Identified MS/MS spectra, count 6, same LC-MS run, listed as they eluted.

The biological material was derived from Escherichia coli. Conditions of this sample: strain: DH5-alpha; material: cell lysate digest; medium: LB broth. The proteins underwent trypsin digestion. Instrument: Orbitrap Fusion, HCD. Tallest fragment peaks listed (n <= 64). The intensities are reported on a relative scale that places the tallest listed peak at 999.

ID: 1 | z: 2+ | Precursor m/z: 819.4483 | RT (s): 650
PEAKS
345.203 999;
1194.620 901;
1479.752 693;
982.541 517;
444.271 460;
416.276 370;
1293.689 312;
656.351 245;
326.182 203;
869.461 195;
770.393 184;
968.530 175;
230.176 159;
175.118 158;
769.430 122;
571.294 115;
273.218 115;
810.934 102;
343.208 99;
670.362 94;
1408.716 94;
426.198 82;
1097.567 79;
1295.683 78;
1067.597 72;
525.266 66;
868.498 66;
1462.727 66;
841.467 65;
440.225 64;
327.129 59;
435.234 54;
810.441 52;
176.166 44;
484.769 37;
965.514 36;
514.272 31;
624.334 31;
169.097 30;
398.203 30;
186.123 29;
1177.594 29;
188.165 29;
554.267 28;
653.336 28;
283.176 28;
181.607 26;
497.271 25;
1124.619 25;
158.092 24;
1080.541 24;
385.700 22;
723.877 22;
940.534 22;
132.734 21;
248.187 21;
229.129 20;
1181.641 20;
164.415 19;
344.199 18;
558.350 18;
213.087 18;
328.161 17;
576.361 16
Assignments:
  1194.620 y12
  982.541 y10
  1293.689 y13
  656.351 b4
  326.182 y3-NH3
  869.461 b6
  770.393 b5
  968.530 b7
  175.118 y1
  769.430 y8
  571.294 y6
  810.934 precursor-NH3++
  343.208 y3
  670.362 y7
  426.198 internal VPDN
  1097.567 y11
  1295.683 b11
  1067.597 b8
  525.266 internal PDNVV
  868.498 y9
  440.225 y4-NH3
  327.129 internal PDN
  810.441 precursor-H2O++
  965.514 y10-NH3
  514.272 y5
  624.334 internal PDNVVV
  169.097 internal PA
  1177.594 y12-NH3
  554.267 y6-NH3
  653.336 y7-NH3
  1124.619 b9
  158.092 y1-NH3
  1080.541 y11-NH3
  940.534 a7
  229.129 y2-NH3
  1181.641 b10
  213.087 internal PD
  328.161 internal VGGN
Ranked matches:
1. (tmt)-DVPDNVVVGGNPAR - 99%
Modified residues: a TMT 6/10/11-plex tag on the N-terminus | Error: +5.2 ppm | Share of listed intensity explained: 56% | Cleavages seen: 12 of 13 | Measured neutral mass: 1636.882 Da

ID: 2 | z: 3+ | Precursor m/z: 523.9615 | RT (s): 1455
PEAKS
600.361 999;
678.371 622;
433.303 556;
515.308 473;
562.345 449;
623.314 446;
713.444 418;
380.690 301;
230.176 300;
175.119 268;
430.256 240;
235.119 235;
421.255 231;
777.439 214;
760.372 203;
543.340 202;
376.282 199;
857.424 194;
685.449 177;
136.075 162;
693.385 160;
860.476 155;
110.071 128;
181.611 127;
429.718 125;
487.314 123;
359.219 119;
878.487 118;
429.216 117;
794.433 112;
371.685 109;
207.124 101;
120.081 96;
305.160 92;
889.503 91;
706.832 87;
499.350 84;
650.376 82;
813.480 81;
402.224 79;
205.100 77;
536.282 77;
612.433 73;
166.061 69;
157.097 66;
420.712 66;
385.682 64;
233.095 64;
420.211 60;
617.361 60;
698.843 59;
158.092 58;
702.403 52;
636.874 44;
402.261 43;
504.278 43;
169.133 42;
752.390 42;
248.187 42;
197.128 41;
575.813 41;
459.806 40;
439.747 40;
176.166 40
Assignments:
  623.314 y5
  713.444 b5
  380.690 y6++
  175.119 y1
  235.119 internal PH
  421.255 y3
  760.372 y6
  857.424 y7
  110.071 imm. H
  429.718 y7++ isotope
  429.216 y7++
  371.685 y6-H2O++
  207.124 internal PH-CO
  120.081 imm. F
  305.160 y2-NH3
  536.282 y4
  420.211 y7-H2O++
  158.092 y1-NH3
Ranked matches:
1. (tmt)-EALGLPHSDVFR - 99%
Modified residues: a TMT 6/10/11-plex tag on the N-terminus | Error: +7.2 ppm | Share of listed intensity explained: 31% | Cleavages seen: 6 of 11 | Measured neutral mass: 1568.863 Da

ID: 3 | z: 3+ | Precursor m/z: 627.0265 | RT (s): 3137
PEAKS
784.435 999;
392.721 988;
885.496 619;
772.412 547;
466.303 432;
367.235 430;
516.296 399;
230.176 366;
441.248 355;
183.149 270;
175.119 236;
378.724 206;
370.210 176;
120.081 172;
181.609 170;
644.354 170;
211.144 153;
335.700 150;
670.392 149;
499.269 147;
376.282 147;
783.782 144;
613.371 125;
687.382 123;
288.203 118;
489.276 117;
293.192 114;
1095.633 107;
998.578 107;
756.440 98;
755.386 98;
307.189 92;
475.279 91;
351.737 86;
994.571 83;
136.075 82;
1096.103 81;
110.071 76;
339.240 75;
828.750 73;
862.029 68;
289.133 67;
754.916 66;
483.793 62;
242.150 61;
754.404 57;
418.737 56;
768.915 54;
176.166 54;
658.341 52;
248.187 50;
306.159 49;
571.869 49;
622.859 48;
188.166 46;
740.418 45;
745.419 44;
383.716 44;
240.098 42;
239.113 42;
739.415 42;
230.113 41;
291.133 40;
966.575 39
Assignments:
  784.435 b5
  392.721 b5++
  885.496 y7
  772.412 y6
  466.303 b2
  367.235 b1
  516.296 y4
  441.248 b6++
  183.149 internal PL-CO
  175.119 y1
  370.210 internal IQQ
  120.081 imm. F
  644.354 y5
  211.144 internal PL
  335.700 b4++
  670.392 b4
  499.269 y4-NH3
  613.371 b3
  489.276 b7-NH3++
  1095.633 y9
  998.578 y8
  756.440 a5
  755.386 y6-NH3
  307.189 b3++
  994.571 b7
  110.071 imm. H
  339.240 a1
  289.133 y2-NH3
  242.150 internal IQ
  306.159 y2
  383.716 b5-H2O++
  966.575 a7
Ranked matches:
1. (tmt)-HVFGNPLIQQPLMR - 99%
Modified residues: a TMT 6/10/11-plex tag on the N-terminus | Error: +4.0 ppm | Share of listed intensity explained: 73% | Cleavages seen: 12 of 13 | Measured neutral mass: 1878.058 Da

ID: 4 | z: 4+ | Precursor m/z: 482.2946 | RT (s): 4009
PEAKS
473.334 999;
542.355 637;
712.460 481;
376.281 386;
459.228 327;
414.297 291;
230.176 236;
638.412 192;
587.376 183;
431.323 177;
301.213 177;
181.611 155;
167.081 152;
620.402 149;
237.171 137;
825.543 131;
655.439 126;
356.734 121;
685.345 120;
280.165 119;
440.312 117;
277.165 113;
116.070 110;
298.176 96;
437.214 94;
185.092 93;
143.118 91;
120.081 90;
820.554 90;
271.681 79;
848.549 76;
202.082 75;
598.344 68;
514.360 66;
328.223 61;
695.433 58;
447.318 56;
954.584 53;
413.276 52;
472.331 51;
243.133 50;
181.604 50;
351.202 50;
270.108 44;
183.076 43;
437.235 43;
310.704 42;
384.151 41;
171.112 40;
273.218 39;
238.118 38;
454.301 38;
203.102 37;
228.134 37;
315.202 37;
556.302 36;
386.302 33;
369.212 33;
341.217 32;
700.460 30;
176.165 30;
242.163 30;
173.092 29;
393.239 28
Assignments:
  473.334 y2
  542.355 b3
  712.460 b5
  376.281 y1
  414.297 b2
  638.412 b4-NH3
  587.376 y3
  301.213 b1
  237.171 y2++
  825.543 b6
  655.439 b4
  143.118 internal LG-CO
  514.360 a3
  695.433 b5-NH3
  954.584 b7
  171.112 internal LG
  273.218 a1
  386.302 a2
  700.460 y4
Ranked matches:
1. (tmt)-ALQLGIEASNINPK(tmt) - 99%
Modified residues: a TMT 6/10/11-plex tag on the N-terminus and a TMT 6/10/11-plex tag on K14 | Error: +7.3 ppm | Share of listed intensity explained: 53% | Cleavages seen: 11 of 13 | Measured neutral mass: 1925.149 Da

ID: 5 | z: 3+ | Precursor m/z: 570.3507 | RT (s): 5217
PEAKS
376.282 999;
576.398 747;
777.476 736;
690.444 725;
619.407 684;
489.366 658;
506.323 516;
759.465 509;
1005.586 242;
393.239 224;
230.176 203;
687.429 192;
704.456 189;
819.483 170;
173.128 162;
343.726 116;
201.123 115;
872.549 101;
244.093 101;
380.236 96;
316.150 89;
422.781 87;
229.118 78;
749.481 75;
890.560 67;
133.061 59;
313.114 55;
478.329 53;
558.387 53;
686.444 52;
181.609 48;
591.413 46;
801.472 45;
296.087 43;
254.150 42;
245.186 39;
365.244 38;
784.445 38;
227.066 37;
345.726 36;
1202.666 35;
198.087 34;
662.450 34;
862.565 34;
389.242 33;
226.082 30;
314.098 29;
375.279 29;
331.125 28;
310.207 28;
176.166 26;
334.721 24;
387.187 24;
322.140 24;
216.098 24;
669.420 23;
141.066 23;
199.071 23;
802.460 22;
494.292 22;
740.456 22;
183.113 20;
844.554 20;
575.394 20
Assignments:
  376.282 y1
  576.398 y3
  777.476 b5
  690.444 b4
  619.407 b3
  489.366 y2
  506.323 b2
  759.465 b5-H2O
  1005.586 b7
  393.239 b1
  687.429 y4-NH3
  704.456 y4
  819.483 y5
  173.128 internal SL-CO
  343.726 y4-H2O++
  201.123 internal SL
  872.549 b6-H2O
  244.093 internal DQ
  229.118 internal LD
  749.481 a5
  890.560 b6
  478.329 a2
  558.387 y3-H2O
  686.444 y4-H2O
  591.413 a3
  801.472 y5-H2O
  245.186 y2++
  365.244 a1
  1202.666 b9-H2O
  198.087 internal QS-H2O
  662.450 a4
  862.565 a6
  216.098 internal QS
  802.460 y5-NH3
  183.113 internal SL-H2O
Ranked matches:
1. (tmt)-YLLASLDQSLK(tmt) - 99%
Modified residues: a TMT 6/10/11-plex tag on the N-terminus and a TMT 6/10/11-plex tag on K11 | Error: +7.4 ppm | Share of listed intensity explained: 86% | Cleavages seen: 10 of 10 | Measured neutral mass: 1708.030 Da

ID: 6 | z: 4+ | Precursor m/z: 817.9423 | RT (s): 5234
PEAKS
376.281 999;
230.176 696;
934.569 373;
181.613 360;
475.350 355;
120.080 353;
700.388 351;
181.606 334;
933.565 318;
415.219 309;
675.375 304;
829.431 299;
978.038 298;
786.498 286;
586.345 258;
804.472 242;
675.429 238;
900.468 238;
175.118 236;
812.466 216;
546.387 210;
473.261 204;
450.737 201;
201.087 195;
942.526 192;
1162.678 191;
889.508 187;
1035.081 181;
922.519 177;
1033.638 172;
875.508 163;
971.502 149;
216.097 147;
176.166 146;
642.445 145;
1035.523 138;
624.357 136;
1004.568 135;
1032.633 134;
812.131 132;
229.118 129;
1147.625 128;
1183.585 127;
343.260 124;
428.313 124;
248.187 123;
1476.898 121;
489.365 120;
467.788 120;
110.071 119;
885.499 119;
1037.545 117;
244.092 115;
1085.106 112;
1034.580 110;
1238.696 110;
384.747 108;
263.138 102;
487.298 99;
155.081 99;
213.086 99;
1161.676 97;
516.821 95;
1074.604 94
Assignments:
  120.080 imm. F
  700.388 b4
  415.219 internal AETL
  829.431 b5
  978.038 y15++
  586.345 b3
  900.468 b6
  175.118 y1
  473.261 b2
  942.526 y14++
  1035.081 y16++ isotope
  922.519 y8
  971.502 b7
  624.357 y5
  1183.585 b9-H2O
  110.071 imm. H
  885.499 y13++
  1037.545 y9
  1085.106 y17++
  1034.580 y16++
  487.298 y4
Ranked matches:
1. (tmt)-NELNEAAETLANFLK(tmt)DDANIHAIQR - 99%
Modified residues: a TMT 6/10/11-plex tag on the N-terminus and a TMT 6/10/11-plex tag on K15 | Error: +4.5 ppm | Share of listed intensity explained: 32% | Cleavages seen: 16 of 24 | Measured neutral mass: 3267.740 Da